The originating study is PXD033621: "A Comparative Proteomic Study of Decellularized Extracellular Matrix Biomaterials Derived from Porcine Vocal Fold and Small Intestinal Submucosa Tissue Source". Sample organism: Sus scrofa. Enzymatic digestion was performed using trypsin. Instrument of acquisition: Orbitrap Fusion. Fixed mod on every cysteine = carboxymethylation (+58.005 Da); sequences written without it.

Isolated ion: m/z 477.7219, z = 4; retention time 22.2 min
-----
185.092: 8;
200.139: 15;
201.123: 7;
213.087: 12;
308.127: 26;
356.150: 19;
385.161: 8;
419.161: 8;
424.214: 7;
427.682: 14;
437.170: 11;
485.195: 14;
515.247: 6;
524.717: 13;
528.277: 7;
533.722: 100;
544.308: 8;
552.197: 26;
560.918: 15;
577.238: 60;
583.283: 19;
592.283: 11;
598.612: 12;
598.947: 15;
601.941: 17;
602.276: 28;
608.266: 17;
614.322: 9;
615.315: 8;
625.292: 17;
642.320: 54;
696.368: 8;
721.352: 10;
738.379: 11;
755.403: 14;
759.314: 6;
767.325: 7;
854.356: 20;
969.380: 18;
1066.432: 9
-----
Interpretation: NLREEISPDSSKN(deam)ECK
Match probability: 0.99
Error: +0.3 ppm
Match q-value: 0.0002
Precursor neutral mass: 1906.858 Da
Order not fixed by the main ion series: R3-E5, S11-K12, C15-K16
Peak identities:
ion	m/z
y9++	533.722
y10++	577.238
b5	642.320
y2	308.127
y4	552.197
y7	854.356
y9+++	356.150
y8	969.380
b5-NH3	625.292
y14+++	560.918
y15+++ M+1	598.947
a2	200.139
y7++	427.682
y8++	485.195
b6	755.403
y9-H2O++	524.717
int PD	213.087
y15+++	598.612
b6-NH3	738.379
y3	437.170
y9	1066.432
a5	614.322
int SP	185.092
y3-H2O	419.161
y10+++	385.161
int IS	201.123
int LREE	528.277
y6	767.325
int PDSSK	515.247